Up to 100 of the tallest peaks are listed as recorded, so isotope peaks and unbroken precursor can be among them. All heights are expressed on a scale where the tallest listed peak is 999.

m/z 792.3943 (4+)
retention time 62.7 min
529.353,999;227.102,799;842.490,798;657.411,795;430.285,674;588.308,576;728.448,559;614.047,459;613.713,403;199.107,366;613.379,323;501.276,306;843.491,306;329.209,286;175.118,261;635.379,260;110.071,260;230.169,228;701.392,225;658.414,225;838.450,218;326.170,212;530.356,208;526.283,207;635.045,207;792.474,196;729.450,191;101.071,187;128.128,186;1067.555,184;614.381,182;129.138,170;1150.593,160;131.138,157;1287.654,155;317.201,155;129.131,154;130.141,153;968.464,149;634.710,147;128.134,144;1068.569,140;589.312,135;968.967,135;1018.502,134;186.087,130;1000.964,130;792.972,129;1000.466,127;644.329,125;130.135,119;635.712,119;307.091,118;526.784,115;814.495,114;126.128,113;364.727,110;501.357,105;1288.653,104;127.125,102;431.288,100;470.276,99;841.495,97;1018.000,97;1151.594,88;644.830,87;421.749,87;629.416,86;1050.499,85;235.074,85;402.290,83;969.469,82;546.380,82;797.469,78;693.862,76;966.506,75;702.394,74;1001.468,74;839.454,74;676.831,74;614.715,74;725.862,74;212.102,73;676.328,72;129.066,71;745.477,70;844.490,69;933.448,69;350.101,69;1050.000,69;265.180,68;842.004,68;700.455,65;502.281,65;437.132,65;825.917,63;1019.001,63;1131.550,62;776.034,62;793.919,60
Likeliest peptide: (+229.16)-SLVQANPEVAM(+31.99)DSIVHM(+15.99)TQHISPTQR
Confidence: 0.90
Calculated monoisotopic mass: 3165.5750 Da; Mass error: -8.5 ppm; Intensity explained: 76%; From protein: Acetyl-CoA carboxylase 1 (Acaca, Q5SWU9); Residues: 2305-2330; Protein's organism: Mus musculus; Precursor neutral mass: 3165.548 Da
Ions assigned: y1 (175.118), y4 (501.276), y5 (588.308), y6 (701.392), y7 (838.450), y8 (966.506), y9 (1067.555), y11 2+ (676.328), y12 2+ (725.862), y14 2+ (825.917), y17 2+ (1000.466), y18 2+ (1050.000), b1 (317.201), b2 (430.285), b3 (529.353), b4 (657.411), b5 (728.448), b6 (842.490), y10-CH4SO (1150.593), y11-CH4SO (1287.654), y11-CH4SO 2+ (644.329), y12-CH4SO 2+ (693.862), y14-CH4SO 2+ (793.919), y17-CH4SO 2+ (968.464), y18-CH4SO 2+ (1018.000), a2 (402.290), a3 (501.357), a4 (629.416), a5 (700.455), a6 (814.495), int AN (186.087), int PT (199.107), int NP (212.102), int PE (227.102), int AM(+31.99) (235.074), int PEV (326.170), int AM(+31.99)D (350.101), int AM(+31.99)DS (437.132), Imm-Q (101.071), Imm-H (110.071), whole tag (230.169), reporter (126.128), reporter (127.125), reporter (128.128), reporter (128.134), reporter (129.131), reporter (129.138), reporter (130.135), reporter (130.141), reporter (131.138), b2 isotope (431.288), y4 isotope (502.281), b3 isotope (530.356), y5 isotope (589.312), y11-CH4SO 2+ isotope (644.830), b4 isotope (658.414), y11 2+ isotope (676.831), y6 isotope (702.394), b5 isotope (729.450), y7 isotope (839.454), b6 isotope (843.491), b6 2nd isotope (844.490), y17-CH4SO 2+ isotope (968.967), y17-CH4SO 2+ 2nd isotope (969.469), y17 2+ isotope (1000.964), y17 2+ 2nd isotope (1001.468), y18-CH4SO 2+ isotope (1018.502), y18-CH4SO 2+ 2nd isotope (1019.001), y18 2+ isotope (1050.499), y10-CH4SO isotope (1151.594), y11-CH4SO isotope (1288.653)

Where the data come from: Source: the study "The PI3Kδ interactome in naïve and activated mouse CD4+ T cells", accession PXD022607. The biological source of the sample is Mus musculus. Experimental condition: material: CD4+ T cell blasts; extract: streptavidin affinity purification; mixed: p110δ-AviTag vs control pull-down, unstimulated vs TCR-stimulated. Proteolysis was carried out with trypsin. Measured on Q Exactive Plus (HCD).